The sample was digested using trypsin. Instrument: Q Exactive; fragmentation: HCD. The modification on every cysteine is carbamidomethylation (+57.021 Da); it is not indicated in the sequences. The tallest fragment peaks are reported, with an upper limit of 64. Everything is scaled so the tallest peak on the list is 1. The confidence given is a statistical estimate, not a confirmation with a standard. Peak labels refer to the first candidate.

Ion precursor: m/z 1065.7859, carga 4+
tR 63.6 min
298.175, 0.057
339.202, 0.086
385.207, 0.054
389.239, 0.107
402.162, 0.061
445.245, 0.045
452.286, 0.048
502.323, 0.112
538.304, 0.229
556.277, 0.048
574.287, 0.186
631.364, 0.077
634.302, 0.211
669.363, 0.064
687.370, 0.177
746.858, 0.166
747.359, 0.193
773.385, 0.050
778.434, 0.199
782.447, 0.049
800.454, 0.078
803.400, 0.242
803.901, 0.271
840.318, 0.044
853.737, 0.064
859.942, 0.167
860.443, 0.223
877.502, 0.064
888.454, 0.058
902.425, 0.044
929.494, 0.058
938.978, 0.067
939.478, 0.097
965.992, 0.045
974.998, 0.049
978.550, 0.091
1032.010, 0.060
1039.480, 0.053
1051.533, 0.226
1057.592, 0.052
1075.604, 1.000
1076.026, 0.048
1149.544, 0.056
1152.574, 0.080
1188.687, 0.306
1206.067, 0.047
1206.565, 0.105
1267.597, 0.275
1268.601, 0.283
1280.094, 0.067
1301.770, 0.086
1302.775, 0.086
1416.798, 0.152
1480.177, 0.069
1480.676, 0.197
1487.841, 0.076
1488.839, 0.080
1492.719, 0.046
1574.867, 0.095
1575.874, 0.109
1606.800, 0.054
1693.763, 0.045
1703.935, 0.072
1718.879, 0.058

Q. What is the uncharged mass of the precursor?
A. 4259.114 Da; that is (m/z − 1.00728) times 4.

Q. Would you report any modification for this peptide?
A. Yes, report oxidation on M22.

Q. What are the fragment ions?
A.
  389.239 y3
  502.323 y4
  631.364 y5
  778.434 y6
  877.502 y7
  978.550 y8
  1075.604 y9
  538.304 y9²⁺
  1188.687 y10
  1301.770 y11
  1416.798 y12
  1487.841 y13
  1574.867 y14
  385.207 b4
  773.385 b7
  902.425 b8
  1039.480 b9
  1152.574 b10
  1267.597 b11
  634.302 b11²⁺
  1492.719 b14
  746.858 b14²⁺
  803.400 b15²⁺
  1718.879 b16
  859.942 b16²⁺
  888.454 b17²⁺
  938.978 b18²⁺
  1032.010 b20²⁺
  1206.067 b23²⁺
  1480.177 b29²⁺
  1057.592 y9-H2O
  298.175 internal PTV
  339.202 internal PGAL
  445.245 internal PTVF
  452.286 internal PGALL
  574.287 internal PTVFE
  687.370 internal PTVFEI
  747.359 b14²⁺ 13C
  803.901 b15²⁺ 13C
  860.443 b16²⁺ 13C
  939.478 b18²⁺ 13C
  1206.565 b23²⁺ 13C
  1268.601 b11 13C
  1302.775 y11 13C
  1480.676 b29²⁺ 13C
  1488.839 y13 13C
  1575.874 y14 13C

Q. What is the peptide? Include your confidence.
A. VGIDKMEEHLDPGALLGTADSM(ox)NFGASADILPTVFEILEK [0.99]

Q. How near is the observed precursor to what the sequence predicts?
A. theoretical_mz=1065.7827; error=+3.0 ppm.

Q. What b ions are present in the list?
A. b4, b7, b8, b9, b10, b11, b14, b15, b16, b17, b18, b20, b23 and b29.